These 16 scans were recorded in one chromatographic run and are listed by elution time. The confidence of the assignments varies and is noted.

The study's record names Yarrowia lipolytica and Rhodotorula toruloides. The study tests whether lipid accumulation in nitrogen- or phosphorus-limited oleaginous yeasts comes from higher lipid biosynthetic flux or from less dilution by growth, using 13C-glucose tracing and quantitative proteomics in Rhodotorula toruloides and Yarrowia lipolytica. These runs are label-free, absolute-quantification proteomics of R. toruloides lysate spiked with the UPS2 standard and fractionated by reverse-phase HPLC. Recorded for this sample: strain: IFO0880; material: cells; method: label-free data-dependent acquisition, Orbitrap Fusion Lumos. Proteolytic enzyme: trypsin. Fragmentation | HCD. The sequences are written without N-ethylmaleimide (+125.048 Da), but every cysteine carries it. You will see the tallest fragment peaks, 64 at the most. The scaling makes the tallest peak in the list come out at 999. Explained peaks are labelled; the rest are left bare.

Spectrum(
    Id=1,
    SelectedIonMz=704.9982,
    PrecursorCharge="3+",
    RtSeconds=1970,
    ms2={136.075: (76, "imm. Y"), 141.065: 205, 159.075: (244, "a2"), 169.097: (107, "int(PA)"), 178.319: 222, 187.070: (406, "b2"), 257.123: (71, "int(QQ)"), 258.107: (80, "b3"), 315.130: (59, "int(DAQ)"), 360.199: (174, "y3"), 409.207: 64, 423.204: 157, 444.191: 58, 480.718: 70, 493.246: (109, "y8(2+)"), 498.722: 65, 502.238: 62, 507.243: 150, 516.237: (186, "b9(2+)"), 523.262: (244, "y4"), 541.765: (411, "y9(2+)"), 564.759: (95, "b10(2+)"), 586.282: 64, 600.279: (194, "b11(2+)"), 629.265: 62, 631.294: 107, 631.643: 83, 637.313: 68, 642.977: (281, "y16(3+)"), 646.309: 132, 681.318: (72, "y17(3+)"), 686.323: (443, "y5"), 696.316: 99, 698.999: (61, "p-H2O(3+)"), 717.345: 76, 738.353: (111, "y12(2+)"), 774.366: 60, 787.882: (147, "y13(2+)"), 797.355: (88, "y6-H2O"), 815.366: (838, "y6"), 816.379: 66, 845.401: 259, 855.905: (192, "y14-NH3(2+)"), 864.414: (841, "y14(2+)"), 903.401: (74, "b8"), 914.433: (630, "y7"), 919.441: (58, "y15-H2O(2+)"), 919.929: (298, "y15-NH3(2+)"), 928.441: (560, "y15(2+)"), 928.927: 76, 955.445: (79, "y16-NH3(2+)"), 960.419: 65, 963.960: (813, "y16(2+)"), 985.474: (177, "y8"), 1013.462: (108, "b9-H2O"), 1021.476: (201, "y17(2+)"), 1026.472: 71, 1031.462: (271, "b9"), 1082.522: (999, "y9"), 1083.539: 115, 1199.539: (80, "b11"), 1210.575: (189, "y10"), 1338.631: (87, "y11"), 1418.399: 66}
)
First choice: ADAQH(ox)VHQQPAVEYYGQR, high, 90%
PTMs: oxidation on H5; Backbone bonds with an ion: 15 of 17; Order not shown by the fragments: G16-R18

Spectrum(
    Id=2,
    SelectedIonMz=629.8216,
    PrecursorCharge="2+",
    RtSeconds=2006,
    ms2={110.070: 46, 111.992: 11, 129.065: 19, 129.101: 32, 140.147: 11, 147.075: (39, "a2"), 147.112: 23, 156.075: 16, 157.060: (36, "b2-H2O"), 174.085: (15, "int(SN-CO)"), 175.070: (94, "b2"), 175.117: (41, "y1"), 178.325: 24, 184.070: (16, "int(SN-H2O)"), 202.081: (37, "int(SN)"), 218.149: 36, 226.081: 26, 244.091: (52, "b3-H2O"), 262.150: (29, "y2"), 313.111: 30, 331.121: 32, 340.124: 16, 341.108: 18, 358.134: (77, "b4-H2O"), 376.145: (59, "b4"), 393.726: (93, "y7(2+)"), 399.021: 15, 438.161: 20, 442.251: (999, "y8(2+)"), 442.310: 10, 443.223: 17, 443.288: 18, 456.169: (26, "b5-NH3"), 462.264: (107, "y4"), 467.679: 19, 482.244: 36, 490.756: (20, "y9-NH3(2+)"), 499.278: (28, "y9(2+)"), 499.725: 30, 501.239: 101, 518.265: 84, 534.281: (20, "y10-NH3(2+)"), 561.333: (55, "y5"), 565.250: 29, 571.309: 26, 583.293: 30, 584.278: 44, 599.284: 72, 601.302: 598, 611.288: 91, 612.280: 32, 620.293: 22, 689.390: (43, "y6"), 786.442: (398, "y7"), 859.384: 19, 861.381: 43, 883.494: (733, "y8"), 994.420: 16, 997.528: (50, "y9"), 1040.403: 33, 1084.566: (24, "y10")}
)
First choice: SSSNPPQVSLSR, very high, 99%
PTMs: none; Backbone bonds with an ion: 9 of 11; Cleavage: one end was not made by the enzyme; Order not shown by the fragments: S9-L10

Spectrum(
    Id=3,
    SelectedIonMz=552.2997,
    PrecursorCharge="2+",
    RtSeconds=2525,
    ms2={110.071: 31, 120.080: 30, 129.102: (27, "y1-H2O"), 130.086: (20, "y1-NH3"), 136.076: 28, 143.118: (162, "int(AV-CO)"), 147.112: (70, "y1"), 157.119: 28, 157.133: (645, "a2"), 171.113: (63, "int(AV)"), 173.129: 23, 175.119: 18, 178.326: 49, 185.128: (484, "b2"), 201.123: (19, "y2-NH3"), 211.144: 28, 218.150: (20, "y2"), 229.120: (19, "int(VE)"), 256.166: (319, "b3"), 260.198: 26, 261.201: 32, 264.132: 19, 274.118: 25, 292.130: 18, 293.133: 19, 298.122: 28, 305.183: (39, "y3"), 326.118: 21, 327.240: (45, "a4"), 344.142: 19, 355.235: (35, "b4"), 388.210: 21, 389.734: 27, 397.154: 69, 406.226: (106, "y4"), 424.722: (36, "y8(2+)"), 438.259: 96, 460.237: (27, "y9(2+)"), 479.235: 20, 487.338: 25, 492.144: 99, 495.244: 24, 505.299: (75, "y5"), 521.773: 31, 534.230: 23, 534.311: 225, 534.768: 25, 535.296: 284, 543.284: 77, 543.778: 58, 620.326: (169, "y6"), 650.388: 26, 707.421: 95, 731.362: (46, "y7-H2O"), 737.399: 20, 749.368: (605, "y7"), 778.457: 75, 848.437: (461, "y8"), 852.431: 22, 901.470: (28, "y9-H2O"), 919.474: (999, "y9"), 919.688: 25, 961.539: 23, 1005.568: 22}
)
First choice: ALAVEDVTSAK, very high, 99%
PTMs: none; Backbone bonds with an ion: 9 of 10; Cleavage: one end was not made by the enzyme; Order not shown by the fragments: A1-L2

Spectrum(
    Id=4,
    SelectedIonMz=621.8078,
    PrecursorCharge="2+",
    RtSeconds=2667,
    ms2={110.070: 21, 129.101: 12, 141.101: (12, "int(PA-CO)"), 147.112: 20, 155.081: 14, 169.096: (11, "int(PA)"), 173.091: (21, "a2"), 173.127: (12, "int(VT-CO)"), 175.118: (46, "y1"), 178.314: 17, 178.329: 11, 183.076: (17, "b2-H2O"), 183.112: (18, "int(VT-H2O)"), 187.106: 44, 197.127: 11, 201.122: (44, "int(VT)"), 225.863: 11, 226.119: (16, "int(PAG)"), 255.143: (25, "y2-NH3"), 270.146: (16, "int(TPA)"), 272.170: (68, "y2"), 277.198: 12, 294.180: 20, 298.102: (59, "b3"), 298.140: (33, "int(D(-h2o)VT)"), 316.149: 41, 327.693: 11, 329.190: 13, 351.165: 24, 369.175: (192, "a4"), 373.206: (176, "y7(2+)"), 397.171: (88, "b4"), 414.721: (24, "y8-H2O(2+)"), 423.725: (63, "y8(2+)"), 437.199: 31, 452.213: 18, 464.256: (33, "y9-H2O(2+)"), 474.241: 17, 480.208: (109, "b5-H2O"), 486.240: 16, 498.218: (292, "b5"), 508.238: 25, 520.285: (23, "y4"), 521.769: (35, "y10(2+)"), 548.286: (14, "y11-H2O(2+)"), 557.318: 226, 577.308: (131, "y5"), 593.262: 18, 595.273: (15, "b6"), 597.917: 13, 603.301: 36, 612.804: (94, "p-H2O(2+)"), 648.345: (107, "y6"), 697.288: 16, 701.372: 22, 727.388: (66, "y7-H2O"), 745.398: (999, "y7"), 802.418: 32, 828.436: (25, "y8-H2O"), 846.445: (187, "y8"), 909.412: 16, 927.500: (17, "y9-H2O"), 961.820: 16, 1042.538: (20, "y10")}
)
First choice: EAD(-h2o)VTPAGFTPR, moderate, 65%

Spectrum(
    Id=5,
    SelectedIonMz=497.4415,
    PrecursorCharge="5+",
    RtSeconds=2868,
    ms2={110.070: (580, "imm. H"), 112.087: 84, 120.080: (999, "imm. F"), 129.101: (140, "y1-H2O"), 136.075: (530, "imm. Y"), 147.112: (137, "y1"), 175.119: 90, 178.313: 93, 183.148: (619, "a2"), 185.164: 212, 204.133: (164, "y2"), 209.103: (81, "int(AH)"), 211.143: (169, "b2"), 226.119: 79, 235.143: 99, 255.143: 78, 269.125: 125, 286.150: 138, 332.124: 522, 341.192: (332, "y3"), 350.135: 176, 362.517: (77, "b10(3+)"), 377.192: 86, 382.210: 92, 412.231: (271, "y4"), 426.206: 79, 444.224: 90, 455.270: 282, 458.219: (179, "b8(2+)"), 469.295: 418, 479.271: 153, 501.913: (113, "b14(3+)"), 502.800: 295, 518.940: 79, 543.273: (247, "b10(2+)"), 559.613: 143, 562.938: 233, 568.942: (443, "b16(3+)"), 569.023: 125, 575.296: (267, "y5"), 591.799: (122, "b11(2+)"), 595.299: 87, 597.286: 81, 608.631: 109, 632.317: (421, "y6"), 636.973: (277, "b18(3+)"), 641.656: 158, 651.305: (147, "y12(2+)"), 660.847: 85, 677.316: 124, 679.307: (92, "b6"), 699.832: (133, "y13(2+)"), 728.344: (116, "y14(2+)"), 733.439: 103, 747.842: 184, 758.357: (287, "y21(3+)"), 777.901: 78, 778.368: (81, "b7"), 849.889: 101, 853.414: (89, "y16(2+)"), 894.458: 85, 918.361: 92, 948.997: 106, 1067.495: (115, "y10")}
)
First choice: PIDESHVHLGPPHSSNFGYAHGK, very high, 99%
PTMs: none; Backbone bonds with an ion: 16 of 22; Cleavage: one end was not made by the enzyme; Order not shown by the fragments: P1-I2, D3-H6, P12-H13, S15-N16

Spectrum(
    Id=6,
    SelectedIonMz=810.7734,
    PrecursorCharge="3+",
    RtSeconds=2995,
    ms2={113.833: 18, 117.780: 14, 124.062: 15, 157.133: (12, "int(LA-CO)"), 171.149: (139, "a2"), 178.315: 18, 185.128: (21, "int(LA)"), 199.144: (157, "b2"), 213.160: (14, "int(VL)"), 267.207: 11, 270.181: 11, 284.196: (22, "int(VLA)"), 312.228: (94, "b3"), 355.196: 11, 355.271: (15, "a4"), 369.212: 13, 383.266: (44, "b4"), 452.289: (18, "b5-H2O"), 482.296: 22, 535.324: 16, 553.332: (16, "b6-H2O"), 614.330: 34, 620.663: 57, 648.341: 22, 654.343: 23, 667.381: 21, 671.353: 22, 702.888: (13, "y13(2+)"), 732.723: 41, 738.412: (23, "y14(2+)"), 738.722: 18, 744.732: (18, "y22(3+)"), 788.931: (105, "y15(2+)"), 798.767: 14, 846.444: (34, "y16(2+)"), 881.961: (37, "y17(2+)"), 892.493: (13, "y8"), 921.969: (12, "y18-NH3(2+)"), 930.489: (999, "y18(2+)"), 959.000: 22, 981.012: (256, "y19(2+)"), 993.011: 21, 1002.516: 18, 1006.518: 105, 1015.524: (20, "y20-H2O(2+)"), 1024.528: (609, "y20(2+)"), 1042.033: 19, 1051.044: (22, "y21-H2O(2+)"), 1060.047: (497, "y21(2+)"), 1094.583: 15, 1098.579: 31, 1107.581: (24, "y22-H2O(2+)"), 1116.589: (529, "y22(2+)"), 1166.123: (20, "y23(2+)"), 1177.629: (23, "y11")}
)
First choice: VVLASTPADTAARPSTPQPLNAPR, very high, 99%
PTMs: none; Backbone bonds with an ion: 13 of 23; Source protein: Anticodon-binding domain-domain containing protein (FGENESH: predicted gene_9.423, A0A0K3CPV4); Organism: Rhodotorula toruloides; Cleavage: one end was not made by the enzyme; Order not shown by the fragments: A12-R13, P14-T16, P17-R24

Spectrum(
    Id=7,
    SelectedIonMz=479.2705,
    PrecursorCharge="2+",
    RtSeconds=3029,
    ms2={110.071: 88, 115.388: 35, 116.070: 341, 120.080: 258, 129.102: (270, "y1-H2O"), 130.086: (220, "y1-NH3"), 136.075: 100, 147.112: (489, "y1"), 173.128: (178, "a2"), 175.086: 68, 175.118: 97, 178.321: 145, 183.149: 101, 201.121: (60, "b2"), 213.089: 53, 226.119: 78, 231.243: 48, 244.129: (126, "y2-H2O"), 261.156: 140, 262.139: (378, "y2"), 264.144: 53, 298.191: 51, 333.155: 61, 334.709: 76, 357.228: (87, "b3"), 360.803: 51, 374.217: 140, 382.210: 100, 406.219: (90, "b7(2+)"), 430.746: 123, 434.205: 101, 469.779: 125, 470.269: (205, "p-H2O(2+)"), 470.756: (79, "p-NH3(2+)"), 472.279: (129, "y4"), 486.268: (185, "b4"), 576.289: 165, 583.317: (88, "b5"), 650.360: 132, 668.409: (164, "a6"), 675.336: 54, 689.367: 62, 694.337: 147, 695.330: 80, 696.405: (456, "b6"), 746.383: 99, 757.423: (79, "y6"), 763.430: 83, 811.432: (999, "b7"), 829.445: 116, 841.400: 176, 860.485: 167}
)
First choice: SLREPLDK, very high, 99%
PTMs: none; Backbone bonds with an ion: 6 of 7; Cleavage: one end was not made by the enzyme; Order not shown by the fragments: S1-L2

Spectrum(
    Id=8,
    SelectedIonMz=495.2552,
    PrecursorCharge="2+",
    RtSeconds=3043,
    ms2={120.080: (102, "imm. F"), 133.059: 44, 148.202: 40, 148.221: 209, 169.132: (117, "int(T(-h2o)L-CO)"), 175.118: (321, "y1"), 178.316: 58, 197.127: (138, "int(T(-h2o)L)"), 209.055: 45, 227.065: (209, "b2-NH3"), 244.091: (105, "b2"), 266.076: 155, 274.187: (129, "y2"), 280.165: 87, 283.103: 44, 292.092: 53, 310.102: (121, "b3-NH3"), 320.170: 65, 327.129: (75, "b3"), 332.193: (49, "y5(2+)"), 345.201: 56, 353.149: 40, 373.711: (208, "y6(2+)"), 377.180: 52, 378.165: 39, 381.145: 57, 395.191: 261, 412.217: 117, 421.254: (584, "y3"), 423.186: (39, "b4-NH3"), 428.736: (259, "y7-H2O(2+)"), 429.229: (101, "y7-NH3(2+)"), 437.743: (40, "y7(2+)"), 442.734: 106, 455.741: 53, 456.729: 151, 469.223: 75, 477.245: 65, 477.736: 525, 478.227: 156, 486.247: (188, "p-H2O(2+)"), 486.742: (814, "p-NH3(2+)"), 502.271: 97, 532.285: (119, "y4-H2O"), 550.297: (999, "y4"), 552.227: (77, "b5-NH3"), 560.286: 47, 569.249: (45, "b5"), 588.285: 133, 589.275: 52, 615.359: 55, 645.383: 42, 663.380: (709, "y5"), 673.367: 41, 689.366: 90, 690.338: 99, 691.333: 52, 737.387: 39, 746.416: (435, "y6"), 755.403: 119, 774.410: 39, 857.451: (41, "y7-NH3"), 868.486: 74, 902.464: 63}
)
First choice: DQT(-h2o)LEFVR, high, 90%
PTMs: dehydration on T3; Backbone bonds with an ion: 7 of 7; Order not shown by the fragments: none

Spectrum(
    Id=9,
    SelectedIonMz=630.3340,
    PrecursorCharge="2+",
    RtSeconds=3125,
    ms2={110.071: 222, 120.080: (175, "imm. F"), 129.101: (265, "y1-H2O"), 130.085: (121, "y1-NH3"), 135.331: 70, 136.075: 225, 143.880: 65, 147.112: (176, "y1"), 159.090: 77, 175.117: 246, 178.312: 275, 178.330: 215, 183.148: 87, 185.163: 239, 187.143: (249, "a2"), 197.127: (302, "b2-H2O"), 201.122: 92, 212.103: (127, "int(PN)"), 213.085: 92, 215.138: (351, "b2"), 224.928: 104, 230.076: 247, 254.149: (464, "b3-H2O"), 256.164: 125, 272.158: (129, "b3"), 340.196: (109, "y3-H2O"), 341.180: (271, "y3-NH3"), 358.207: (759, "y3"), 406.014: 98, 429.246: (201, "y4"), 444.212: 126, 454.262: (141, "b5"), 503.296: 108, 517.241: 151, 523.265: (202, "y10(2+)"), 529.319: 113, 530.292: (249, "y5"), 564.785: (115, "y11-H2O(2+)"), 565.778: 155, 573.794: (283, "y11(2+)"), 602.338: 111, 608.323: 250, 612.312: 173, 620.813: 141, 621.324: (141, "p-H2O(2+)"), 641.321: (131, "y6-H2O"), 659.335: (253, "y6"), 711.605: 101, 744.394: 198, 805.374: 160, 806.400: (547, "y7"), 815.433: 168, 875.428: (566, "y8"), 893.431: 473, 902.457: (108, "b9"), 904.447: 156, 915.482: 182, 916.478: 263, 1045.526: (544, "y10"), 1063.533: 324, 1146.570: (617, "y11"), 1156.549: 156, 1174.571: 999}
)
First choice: ITGLS(-h2o)FETAPNK, moderate, 80%

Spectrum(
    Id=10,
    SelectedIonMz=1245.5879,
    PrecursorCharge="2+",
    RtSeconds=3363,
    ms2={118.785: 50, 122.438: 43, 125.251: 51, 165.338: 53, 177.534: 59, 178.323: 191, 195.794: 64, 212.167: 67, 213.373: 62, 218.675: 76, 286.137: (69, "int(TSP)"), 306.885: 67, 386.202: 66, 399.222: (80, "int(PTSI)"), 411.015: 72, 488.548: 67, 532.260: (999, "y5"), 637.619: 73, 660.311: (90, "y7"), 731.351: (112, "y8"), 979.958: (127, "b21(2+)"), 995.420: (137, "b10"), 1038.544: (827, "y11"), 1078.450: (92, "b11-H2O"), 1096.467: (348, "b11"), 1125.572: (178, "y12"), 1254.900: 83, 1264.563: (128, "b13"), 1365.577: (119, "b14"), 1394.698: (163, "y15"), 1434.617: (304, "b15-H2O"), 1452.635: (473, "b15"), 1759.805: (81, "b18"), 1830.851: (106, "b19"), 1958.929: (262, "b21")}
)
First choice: GNQDATAHAETPATSPPLAGAPTSID, high, 90%
PTMs: none; Backbone bonds with an ion: 8 of 25; Cleavage: one end was not made by the enzyme; Order not shown by the fragments: G1-E10, P12-A13, P16-L18, G20-A21, P22-D26

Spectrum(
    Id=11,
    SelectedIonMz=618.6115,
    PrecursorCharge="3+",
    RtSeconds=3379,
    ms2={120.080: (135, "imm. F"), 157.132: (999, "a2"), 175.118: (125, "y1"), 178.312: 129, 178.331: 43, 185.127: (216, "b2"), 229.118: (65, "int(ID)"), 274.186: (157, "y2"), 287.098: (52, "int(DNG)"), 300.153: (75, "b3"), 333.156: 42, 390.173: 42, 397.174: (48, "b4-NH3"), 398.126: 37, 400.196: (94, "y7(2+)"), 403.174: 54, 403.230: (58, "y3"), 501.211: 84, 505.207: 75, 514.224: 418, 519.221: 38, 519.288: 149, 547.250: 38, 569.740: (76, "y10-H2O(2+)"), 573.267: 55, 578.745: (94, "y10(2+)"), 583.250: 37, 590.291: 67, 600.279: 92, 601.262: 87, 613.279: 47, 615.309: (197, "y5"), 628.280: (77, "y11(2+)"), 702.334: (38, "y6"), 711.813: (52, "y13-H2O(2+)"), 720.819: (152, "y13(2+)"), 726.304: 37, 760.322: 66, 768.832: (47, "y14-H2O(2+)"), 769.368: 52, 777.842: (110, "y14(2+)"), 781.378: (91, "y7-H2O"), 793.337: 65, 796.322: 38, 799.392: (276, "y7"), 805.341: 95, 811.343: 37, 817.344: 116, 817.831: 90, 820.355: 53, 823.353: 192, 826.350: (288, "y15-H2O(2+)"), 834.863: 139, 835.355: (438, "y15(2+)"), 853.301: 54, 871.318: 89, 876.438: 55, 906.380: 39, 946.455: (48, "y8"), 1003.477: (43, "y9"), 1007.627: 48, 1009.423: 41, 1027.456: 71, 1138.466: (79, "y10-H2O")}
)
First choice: AIDNGQVEGFPSPDEVR + an aluminium ion in place of three protons (+23.958 Da) (site open), high, 90%

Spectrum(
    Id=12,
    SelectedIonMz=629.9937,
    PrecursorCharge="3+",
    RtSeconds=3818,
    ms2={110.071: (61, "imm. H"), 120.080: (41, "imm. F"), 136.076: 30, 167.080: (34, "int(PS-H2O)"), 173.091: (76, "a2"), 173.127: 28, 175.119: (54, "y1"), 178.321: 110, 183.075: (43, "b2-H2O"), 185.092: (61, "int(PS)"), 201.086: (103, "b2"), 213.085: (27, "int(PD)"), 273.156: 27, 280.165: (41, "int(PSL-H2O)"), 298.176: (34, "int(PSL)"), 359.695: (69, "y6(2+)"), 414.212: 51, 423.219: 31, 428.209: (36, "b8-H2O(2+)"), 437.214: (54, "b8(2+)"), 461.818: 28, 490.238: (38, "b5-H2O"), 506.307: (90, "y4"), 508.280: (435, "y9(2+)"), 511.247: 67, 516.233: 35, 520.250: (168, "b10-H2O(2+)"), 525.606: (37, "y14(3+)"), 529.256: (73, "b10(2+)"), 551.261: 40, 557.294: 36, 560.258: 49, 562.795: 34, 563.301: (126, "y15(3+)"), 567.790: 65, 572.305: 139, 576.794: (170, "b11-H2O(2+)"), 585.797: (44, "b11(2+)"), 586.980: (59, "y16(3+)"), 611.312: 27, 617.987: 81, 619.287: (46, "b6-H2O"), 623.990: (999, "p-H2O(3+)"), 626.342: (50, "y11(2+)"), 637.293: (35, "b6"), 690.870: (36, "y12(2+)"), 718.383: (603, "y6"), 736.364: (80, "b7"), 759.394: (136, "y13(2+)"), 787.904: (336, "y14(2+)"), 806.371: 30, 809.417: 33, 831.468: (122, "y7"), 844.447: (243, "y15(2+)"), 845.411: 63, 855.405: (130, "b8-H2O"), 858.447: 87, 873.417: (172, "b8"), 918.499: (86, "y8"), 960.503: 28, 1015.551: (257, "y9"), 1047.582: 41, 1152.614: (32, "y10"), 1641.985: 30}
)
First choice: EALGHEVHPSLPDFALR, very high, 99%
PTMs: none; Backbone bonds with an ion: 13 of 16; Source protein: tRNA (guanine(37)-N1)-methyltransferase (FGENESH: predicted gene_9.475, A0A0K3CK22); Organism: Rhodotorula toruloides; Cleavage: one end was not made by the enzyme; Order not shown by the fragments: P12-D13, F14-L16

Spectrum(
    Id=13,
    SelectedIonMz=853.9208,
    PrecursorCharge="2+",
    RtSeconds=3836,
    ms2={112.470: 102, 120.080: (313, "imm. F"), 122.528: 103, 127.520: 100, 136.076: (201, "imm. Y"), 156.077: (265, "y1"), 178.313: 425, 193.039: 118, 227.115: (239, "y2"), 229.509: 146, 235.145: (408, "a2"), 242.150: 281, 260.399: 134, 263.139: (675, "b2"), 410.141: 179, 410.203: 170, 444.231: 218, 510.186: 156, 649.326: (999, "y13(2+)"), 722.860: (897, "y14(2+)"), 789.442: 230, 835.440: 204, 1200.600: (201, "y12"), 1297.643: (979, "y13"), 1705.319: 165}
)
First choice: VYFPSDANTSVSVIAH, high, 90%
PTMs: none; Backbone bonds with an ion: 5 of 15; Cleavage: one end was not made by the enzyme; Order not shown by the fragments: V1-Y2, S5-I14

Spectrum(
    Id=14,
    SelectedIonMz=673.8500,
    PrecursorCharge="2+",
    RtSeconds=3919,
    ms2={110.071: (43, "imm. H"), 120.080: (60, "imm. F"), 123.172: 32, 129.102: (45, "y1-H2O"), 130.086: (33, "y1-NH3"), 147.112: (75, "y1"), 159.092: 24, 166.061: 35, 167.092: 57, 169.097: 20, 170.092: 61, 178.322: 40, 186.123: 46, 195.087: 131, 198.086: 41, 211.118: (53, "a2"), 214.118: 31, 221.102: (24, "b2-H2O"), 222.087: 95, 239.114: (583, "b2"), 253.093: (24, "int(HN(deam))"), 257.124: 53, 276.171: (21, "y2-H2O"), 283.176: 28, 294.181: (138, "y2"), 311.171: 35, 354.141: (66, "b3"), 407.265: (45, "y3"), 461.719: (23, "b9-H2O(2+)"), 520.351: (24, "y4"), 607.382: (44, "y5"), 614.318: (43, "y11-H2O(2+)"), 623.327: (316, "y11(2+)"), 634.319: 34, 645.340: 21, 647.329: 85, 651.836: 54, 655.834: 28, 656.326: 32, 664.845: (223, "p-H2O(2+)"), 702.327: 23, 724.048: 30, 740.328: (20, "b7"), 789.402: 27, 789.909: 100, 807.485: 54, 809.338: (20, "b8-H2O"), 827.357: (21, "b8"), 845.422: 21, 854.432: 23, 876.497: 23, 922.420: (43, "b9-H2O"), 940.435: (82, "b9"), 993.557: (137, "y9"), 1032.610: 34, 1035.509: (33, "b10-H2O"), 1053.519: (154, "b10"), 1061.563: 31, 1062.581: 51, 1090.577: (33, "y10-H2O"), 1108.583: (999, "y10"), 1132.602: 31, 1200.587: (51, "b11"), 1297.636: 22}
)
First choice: THN(deam)GESISLLFK, very high, 99%
PTMs: deamidation on N3; Backbone bonds with an ion: 8 of 11; Order not shown by the fragments: G4-I7

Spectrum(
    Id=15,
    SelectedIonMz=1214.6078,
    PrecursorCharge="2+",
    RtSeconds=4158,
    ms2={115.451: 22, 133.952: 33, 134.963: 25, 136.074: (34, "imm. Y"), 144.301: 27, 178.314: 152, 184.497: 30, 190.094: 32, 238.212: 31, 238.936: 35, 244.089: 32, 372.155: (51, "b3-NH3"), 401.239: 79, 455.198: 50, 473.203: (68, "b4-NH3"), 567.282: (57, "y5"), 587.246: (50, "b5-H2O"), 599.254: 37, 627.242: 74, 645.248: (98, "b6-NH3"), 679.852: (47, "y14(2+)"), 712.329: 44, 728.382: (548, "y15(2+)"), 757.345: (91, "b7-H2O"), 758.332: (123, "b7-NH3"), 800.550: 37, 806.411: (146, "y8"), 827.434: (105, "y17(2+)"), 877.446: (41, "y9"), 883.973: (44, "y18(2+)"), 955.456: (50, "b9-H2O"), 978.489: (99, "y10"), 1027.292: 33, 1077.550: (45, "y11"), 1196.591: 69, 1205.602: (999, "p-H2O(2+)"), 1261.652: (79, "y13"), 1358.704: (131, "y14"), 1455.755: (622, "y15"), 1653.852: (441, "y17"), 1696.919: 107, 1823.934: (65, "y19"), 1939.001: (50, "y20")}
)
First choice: QPYTN(deam)GLPTPPPSVTAPAASTFGR, high, 90%
PTMs: deamidation on N5; Backbone bonds with an ion: 12 of 23; Order not shown by the fragments: Q1-T4, P8-T9, P12-S13, P17-A19, S20-R24

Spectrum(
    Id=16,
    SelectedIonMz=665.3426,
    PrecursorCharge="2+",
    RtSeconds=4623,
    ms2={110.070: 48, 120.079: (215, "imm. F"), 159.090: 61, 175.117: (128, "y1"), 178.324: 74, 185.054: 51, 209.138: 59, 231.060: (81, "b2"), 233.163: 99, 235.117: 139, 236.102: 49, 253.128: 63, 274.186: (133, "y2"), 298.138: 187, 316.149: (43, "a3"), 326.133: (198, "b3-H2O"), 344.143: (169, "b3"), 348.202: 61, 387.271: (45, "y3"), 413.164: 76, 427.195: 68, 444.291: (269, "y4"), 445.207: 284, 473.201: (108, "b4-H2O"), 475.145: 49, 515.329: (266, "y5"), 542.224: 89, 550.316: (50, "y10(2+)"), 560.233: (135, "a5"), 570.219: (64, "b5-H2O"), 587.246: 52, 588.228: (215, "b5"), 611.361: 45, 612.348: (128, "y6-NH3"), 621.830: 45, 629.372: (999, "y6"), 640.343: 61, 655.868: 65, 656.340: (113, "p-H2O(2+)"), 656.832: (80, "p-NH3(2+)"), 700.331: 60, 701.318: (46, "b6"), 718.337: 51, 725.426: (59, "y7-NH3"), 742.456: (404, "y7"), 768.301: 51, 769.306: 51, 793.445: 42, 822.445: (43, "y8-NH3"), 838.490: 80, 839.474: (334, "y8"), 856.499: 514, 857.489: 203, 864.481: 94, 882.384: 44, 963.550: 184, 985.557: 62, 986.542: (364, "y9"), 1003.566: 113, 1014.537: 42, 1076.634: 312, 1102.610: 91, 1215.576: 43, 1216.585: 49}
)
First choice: DDLFN(-nh3)INAGIVR, moderate, 75%